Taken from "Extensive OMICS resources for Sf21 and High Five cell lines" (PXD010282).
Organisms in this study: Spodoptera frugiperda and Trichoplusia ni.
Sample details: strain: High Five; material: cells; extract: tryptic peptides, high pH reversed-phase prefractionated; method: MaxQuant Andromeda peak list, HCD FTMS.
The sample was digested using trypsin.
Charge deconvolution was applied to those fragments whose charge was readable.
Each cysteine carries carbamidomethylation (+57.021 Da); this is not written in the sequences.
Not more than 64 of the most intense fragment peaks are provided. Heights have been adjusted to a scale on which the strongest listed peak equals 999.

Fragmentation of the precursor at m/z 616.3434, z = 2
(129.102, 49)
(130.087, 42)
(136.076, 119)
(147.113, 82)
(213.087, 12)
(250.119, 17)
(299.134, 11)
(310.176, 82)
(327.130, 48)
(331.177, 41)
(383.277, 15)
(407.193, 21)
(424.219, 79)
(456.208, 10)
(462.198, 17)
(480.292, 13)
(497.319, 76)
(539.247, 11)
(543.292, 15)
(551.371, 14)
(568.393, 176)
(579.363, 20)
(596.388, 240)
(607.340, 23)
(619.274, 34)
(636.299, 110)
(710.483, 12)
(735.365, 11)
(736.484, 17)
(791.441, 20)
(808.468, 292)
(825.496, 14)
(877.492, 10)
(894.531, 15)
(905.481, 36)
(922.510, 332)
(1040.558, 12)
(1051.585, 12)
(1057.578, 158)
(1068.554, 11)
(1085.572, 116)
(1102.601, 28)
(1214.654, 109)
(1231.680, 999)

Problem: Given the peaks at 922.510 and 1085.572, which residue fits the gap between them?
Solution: The spacing of 163.062 matches tyrosine (Y), whose residue mass is 163.063.

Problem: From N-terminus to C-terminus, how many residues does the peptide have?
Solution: It contains 10 residues.

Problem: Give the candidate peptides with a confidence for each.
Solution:
1. RLLNVPDNYK (prob. 0.99)

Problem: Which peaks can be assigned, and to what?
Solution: 129.102 y1-H2O, 130.087 y1-NH3, 136.076 immonium Y, 147.113 y1, 213.087 PD internal, 310.176 y2, 327.130 PDN internal, 383.277 b3, 407.193 y3-NH3, 424.219 y3, 480.292 b4-NH3, 497.319 b4, 539.247 y4, 543.292 b9²⁺, 568.393 a5, 579.363 b5-NH3, 596.388 b5, 607.340 p-H2O²⁺, 619.274 y5-NH3, 636.299 y5, 735.365 y6, 791.441 b7-NH3, 808.468 b7, 905.481 b8-NH3, 922.510 b8, 1057.578 y9-H2O, 1068.554 b9-NH3, 1085.572 b9, 1231.680 p

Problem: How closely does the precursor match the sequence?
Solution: The m/z should be 616.3433 in theory, so the error is +0.1 ppm.

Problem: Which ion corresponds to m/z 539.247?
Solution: m/z 539.247 is identified as y4, representing the last 4 residues (DNYK), charge 1+.

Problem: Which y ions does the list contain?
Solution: y1, y2, y3, y4, y5 and y6.

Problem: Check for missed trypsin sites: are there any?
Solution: The peptide has 1, after R1.